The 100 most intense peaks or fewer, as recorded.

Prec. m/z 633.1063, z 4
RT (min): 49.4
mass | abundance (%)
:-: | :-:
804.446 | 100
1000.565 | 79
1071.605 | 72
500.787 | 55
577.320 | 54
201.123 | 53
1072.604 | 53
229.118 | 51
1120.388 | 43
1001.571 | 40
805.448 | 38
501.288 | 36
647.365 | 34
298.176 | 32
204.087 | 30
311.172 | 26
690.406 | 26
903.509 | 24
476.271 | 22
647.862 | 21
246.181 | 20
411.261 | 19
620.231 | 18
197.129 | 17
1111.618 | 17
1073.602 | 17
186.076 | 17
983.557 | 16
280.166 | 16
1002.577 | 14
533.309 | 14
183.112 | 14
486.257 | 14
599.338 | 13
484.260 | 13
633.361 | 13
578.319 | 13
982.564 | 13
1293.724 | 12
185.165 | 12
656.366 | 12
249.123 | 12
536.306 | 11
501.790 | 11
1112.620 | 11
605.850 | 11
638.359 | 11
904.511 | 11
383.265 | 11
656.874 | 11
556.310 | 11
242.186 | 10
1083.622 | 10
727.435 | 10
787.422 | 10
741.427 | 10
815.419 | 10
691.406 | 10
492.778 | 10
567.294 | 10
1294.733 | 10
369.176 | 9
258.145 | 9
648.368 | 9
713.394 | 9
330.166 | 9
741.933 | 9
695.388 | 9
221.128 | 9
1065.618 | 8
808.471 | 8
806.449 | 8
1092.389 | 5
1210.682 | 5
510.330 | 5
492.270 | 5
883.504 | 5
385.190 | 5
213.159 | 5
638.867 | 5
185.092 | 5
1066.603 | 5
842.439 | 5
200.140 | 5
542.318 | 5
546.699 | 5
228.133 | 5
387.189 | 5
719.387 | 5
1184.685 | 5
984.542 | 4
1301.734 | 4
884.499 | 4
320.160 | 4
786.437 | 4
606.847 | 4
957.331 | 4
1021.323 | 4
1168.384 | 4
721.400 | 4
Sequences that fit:
- VETGVLKPGMVVTFAPVNLTTEVK | 0.99
Mods: none
Elemental formula: C115H193N27O34S
Precursor error: +1.5 ppm
Share of listed intensity explained: 74%
Bond coverage: 17 of 23
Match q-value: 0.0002
Residues whose order the peaks leave open: V1-E2, P8-V11, T21-E22, V23-K24
What each peak is: 246.18 [y2 +VK] | 476.27 [y4 +TE] | 577.32 [y5 +T] | 690.41 [y6 +L] | 804.45 [y7 +N] | 903.51 [y8 +V] | 1000.57 [y9 +P] | 500.79 [y9^2] | 1071.61 [y10 +A] | 536.31 [y10^2] | 229.12 [b2 +VE] | 330.17 [b3 +T] | 387.19 [b4 +G] | 486.26 [b5 +V] | 599.34 [b6 +L] | 727.44 [b7 +K] | 1111.62 [b11] | 556.31 [b11^2] | 1210.68 [b12 +V] | 605.85 [b12^2] | 656.37 [b13^2 +T] | 786.44 [y7-18] | 787.42 [y7-17] | 982.56 [y9-18] | 492.27 [y9-17^2] | 369.18 [b4-18] | 1293.72 [b13-18] | 647.37 [b13-18^2] | 721.40 [b14-17^2] | 201.12 [a2] | 1083.62 [a11] | 185.17 [internal VL-28] | 197.13 [internal PV] | 200.14 [internal NL-28] | 213.16 [internal VL] | 221.13 [internal TF-28] | 228.13 [internal NL] | 242.19 [internal LK] | 249.12 [internal TF] | 258.15 [internal TGV] | 311.17 [internal PVN] | 320.16 [internal TFA] | 385.19 [internal PGMV] | 484.26 [internal PGMVV] | 501.29 [y9^2 iso1] | 501.79 [y9^2 iso2] | 578.32 [y5 iso1] | 647.86 [b13-18^2 iso1] | 648.37 [b13-18^2 iso2] | 656.87 [b13^2 iso1] | 691.41 [y6 iso1] | 805.45 [y7 iso1] | 806.45 [y7 iso2] | 904.51 [y8 iso1] | 1001.57 [y9 iso1] | 1002.58 [y9 iso2] | 1072.60 [y10 iso1] | 1073.60 [y10 iso2] | 1112.62 [b11 iso1] | 1294.73 [b13-18 iso1]

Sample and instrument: The proteins underwent trypsin digestion. Acquired on Q Exactive Plus.